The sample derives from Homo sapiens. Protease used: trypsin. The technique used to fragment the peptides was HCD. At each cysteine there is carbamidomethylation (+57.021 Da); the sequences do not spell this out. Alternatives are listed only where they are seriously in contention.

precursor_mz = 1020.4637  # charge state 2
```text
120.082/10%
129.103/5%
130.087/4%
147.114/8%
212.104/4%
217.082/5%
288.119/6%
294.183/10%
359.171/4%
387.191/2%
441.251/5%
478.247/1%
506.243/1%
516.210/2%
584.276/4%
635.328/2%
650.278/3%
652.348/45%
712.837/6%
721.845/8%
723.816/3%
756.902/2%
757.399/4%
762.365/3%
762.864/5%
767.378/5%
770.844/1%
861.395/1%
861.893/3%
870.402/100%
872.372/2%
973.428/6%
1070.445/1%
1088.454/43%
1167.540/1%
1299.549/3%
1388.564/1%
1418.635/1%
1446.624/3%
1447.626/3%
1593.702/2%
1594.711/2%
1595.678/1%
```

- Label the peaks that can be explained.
  immonium F: 120.082
y1-18: 129.103
y1-17: 130.087
y1: 147.114
internal PN: 212.104
internal SE: 217.082
internal SEA: 288.119
y2: 294.183
internal PNF: 359.171
internal SEAV: 387.191
y3: 441.251
b9-18^2+: 506.243
internal DRED: 516.210
y9^2+: 584.276
y5-17: 635.328
y5: 652.348
y13^2+: 762.365
y13^2+ isotope: 762.864
y6: 767.378
y15-18^2+: 861.395
y15-17^2+: 861.893
y15^2+: 870.402
y9: 1167.540

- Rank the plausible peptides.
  {"HYSEAVADREDDPNFFK": "confident"}

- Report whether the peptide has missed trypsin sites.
  1 missed, following R9.

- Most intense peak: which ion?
  At m/z 870.402: y15^2+, corresponding to the last 15 residues (SEAVADREDDPNFFK), charge 2+.

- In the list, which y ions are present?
  y1, y2, y3, y5, y6, y9, y13 and y15.

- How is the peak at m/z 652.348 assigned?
  The ion y5 accounts for m/z 652.348: the last 5 residues (PNFFK), charge 1+.